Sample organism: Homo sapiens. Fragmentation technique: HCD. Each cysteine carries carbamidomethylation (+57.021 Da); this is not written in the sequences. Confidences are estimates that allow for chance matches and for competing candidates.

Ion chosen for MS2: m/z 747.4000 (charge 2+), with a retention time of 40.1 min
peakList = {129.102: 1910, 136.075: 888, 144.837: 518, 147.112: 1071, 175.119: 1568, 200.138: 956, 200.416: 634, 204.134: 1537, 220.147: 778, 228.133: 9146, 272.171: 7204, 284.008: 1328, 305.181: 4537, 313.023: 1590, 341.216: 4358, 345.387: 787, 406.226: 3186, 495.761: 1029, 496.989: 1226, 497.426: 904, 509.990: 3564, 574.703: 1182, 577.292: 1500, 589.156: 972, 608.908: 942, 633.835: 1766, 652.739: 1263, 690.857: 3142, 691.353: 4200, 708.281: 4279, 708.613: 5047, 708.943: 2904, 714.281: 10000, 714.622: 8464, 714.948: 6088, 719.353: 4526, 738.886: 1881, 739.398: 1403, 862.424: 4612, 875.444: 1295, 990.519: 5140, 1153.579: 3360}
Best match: INLYKDNNITTGK
ID confidence: 99%
Also possible: none in contention
Chemical formula: C65H108N18O22
Calculated mass: 1492.7886 Da
Share of listed intensity explained: 44%
Cleavages seen: 9 of 12
From protein: CTP synthase 2 (CTPS2, Q9NRF8)
Precursor neutral mass: 1492.785 Da
Residues the ladder does not order: D6-I9
Ion assignments:
y1-H2O: 129.102
imm. Y: 136.075
y1: 147.112
a2: 200.138
y2: 204.134
b2: 228.133
y3: 305.181
b3: 341.216
y4: 406.226
y9^2: 495.761
y10^2: 577.292
y11^2: 633.835
y12^2: 690.857
y12^2 M+1: 691.353
prec-NH3^2: 738.886
y8: 862.424
y9: 990.519
y10: 1153.579